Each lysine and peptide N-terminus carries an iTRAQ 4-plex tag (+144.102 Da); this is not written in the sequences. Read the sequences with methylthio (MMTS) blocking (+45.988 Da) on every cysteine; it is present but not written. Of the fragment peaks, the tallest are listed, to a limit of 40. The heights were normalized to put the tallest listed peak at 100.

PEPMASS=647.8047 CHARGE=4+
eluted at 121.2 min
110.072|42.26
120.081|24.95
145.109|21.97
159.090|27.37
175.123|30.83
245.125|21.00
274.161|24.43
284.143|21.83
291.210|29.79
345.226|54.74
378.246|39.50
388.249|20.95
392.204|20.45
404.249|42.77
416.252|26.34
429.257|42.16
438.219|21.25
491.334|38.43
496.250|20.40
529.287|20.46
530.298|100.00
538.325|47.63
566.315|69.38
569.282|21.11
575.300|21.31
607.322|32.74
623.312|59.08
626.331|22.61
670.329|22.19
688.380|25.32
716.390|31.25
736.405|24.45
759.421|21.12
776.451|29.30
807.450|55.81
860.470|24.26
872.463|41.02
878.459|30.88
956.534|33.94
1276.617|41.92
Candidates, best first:
1) LSANWMAAADHPGEDAALYDAVR (confidence 90%)
PTMs: only the fixed ones; Chemical formula: C110[13C]3H170N31[15N]O36S; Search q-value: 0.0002; Protein's organism: Acidithiobacillus ferrooxidans
Labelled peaks:
y5	623.312
y6	736.405
y7	807.450
y8	878.459
y12	1276.617
b2	345.226
b4	530.298
b5	716.390
y8-H2O	860.470
imm. H	110.072
imm. W	159.090
cleaved tag	145.109

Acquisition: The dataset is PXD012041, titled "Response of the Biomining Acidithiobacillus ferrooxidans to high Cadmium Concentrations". Organism: Acidithiobacillus ferrooxidans ATCC 53993. Sample conditions: strain: ATCC 53993; material: cells; itraq mix: control (114), adapted to 100 mM CdSO4 (115), 60 min shock in 75 mM CdSO4 (116). enzyme=trypsin. Instrument: TripleTOF 5600.